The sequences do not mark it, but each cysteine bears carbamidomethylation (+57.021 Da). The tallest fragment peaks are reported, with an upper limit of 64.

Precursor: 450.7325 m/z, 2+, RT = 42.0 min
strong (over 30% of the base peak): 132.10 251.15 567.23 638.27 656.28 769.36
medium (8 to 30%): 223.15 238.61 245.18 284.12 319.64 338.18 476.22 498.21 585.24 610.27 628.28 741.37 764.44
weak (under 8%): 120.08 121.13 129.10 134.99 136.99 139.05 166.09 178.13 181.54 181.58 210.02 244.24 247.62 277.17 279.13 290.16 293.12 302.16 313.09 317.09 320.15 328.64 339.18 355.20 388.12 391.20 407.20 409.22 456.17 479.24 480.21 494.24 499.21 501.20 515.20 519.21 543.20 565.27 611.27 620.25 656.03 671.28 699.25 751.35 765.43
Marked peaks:
  132.10 y1
  245.18 y2
  251.15 b2
  338.18 b3
  498.21 b4
  585.24 b5
  293.12 b5^2
  656.28 b6
  328.64 b6^2
  769.36 b7
  567.23 b5-H2O
  284.12 b5-H2O^2
  638.27 b6-H2O
  319.64 b6-H2O^2
  751.35 b7-H2O
  223.15 a2
  628.28 a6
  741.37 a7
Sequence: HLSCSALL - 99%
Mods: only the fixed ones | Elemental formula: C38H65N11O12S | Error: -3.4 ppm | Explained intensity: 70% | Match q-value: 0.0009 | Organism: Homo sapiens | Measured neutral mass: 899.450 Da | Order taken from the database: H1-L2

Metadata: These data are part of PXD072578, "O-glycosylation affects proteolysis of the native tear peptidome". The sample is from Homo sapiens. Sample conditions: material: tear fluid; extract: endogenous peptides (10 kDa filtrate). Prep note: protease digestion skipped. Acquired on Orbitrap Eclipse with HCD.